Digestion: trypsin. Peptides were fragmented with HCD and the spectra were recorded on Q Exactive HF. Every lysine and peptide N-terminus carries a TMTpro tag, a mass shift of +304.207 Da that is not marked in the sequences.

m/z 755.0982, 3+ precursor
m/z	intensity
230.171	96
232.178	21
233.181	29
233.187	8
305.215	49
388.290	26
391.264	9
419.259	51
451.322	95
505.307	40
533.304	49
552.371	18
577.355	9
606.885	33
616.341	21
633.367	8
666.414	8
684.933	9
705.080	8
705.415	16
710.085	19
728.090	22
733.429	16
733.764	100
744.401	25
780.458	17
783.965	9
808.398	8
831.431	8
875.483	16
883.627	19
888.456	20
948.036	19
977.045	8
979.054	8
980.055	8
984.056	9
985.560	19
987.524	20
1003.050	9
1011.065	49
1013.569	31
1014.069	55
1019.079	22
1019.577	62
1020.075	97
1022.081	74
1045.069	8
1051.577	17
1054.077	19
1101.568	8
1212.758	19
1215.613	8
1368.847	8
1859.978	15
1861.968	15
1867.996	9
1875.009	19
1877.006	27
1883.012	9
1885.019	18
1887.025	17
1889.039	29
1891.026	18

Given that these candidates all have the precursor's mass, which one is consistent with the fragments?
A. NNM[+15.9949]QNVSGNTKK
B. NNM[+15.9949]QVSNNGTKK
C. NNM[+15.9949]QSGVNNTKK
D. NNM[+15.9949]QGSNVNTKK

Final answer: C, NNM[+15.9949]QSGVNNTKK. Looking at matched b and y ions, we get 5 for A, 5 for B, 9 for C and 5 for D.

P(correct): 99%
Fragment ions: 451.322 [y1+] | 883.627 [y2+] | 1212.758 [y5+] | 606.885 [y5++] | 1368.847 [y7+] | 684.933 [y7++] | 419.259 [b1+] | 533.304 [b2+] | 808.398 [b4+] | 783.965 [y9-NH3++] | 616.341 [b3-CH4SO+] | 744.401 [b4-CH4SO+] | 831.431 [b5-CH4SO+] | 888.456 [b6-CH4SO+] | 987.524 [b7-CH4SO+] | 1101.568 [b8-CH4SO+] | 1215.613 [b9-CH4SO+] | 391.264 [a1+] | 505.307 [a2+] | 733.764 [precursor-CH4SO+++] | 305.215 [intact tag]